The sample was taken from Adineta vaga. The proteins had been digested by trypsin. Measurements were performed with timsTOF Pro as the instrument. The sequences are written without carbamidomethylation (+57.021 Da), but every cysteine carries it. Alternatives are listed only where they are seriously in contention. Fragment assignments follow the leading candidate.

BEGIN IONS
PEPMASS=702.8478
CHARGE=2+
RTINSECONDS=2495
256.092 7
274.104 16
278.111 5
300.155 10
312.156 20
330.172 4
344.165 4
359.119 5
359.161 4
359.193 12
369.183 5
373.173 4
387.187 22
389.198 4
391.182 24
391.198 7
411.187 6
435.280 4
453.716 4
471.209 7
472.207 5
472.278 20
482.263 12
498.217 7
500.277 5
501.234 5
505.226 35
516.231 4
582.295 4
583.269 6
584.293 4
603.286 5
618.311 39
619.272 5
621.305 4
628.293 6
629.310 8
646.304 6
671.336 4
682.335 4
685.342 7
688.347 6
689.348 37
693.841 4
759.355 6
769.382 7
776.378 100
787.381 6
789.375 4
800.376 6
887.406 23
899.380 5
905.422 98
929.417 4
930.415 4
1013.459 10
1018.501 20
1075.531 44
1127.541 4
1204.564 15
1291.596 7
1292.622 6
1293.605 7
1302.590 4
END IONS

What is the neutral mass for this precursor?
M = (m/z − 1.00728) × 2 = 1403.681 Da.

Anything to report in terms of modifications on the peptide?
No.

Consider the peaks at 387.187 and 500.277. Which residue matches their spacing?
Gap: 113.090 | Match: leucine or isoleucine (L/I) | Residue mass: 113.084

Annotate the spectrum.
256.092 internal-SEG-H2O
274.104 internal-SEG
300.155 internal-EGL
312.156 b3-H2O
330.172 b3
359.119 internal-NDE
359.193 a4
369.183 b4-H2O
373.173 y3-H2O
387.187 b4
391.182 y3
472.207 internal-LNDE
472.278 a5
482.263 b5-H2O
500.277 b5
501.234 y9-NH3 2+
505.226 y4
618.311 y5
629.310 b6
646.304 y12 2+
671.336 y6-H2O
689.348 y6
693.841 prec-H2O 2+
759.355 y7-NH3
769.382 b8-H2O
776.378 y7
787.381 b8
887.406 y8-H2O
905.422 y8
1018.501 y9
1075.531 y10
1204.564 y11
1291.596 y12

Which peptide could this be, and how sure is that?
1) LSEGLESALNDEK, 99%

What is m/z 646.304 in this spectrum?
The peak at m/z 646.304 is the ion y12 2+, which here means the last 12 residues (SEGLESALNDEK), charge 2+.